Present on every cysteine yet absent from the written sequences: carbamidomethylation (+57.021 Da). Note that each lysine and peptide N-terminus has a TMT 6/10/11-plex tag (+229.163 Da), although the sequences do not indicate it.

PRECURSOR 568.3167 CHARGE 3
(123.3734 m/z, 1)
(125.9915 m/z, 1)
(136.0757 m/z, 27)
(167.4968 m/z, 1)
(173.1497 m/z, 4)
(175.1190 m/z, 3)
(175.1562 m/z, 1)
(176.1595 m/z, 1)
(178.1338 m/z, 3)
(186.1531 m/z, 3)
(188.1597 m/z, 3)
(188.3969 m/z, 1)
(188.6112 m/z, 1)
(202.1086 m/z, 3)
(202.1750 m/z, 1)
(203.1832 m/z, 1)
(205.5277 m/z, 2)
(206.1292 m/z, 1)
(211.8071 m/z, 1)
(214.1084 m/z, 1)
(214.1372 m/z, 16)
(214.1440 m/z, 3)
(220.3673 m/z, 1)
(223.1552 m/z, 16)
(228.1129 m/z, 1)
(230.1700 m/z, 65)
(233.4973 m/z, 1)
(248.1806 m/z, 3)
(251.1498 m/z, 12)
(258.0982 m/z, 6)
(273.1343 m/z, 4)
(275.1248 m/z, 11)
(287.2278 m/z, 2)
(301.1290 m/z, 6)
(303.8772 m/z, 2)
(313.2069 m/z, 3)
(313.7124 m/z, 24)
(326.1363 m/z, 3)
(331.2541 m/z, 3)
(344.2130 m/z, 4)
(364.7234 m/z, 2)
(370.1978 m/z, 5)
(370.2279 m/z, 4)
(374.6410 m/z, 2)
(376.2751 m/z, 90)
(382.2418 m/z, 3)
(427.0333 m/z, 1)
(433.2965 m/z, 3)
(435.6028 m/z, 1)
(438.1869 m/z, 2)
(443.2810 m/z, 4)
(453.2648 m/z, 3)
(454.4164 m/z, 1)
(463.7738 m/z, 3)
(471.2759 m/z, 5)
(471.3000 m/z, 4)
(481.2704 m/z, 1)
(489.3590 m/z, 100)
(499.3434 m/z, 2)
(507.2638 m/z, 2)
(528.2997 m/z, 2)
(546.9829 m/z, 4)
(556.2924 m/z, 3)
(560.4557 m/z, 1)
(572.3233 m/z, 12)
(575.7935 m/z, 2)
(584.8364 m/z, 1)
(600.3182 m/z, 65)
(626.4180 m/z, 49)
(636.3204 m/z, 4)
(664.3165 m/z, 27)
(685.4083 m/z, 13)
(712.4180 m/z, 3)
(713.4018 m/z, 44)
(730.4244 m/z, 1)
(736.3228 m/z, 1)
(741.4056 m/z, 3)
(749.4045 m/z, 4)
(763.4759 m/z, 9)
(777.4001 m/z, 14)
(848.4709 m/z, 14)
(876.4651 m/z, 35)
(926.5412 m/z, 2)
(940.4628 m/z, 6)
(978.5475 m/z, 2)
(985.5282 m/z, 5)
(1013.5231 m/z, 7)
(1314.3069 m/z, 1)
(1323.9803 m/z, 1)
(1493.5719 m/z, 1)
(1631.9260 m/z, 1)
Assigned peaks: 376.28 is y1 +K, 489.36 is y2 +L, 626.42 is y3 +H, 313.71 is y3++, 763.48 is y4 +H, 382.24 is y4++, 926.54 is y5 +Y, 463.77 is y5++, 584.84 is y7++ +EI, 664.32 is b4, 777.40 is b5 +I, 940.46 is b6 +Y, 370.23 is b2-CH4SO, 471.28 is b3-CH4SO, 600.32 is b4-CH4SO, 713.40 is b5-CH4SO, 876.47 is b6-CH4SO, 1013.52 is b7-CH4SO, 636.32 is a4, 749.40 is a5, 546.98 is prec-CH4SO+++, 223.16 is int. HL-CO, 251.15 is int. HL, 273.13 is int. YH-CO, 275.12 is int. HH, 301.13 is int. YH, 438.19 is int. YHH, 136.08 is immonium Y, 230.17 is intact tag
Ranking:
#1 M[Oxidation]GTEIYHHLK 0.99
Modifications: oxidation on M1
Elemental formula: C71[13C]8H125N17[15N]2O20S
Monoisotopic mass: 1701.9278 Da
Error: +0.3 ppm
Explained intensity: 78%
Bonds covered: 7 of 9
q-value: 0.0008
Precursor neutral mass: 1701.928 Da
Residues whose order the peaks leave open: M1-T3

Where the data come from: Proteins were cut into peptides with trypsin. Instrument for these spectra: Q Exactive HF. Note that fragments of known charge are reported as if singly charged.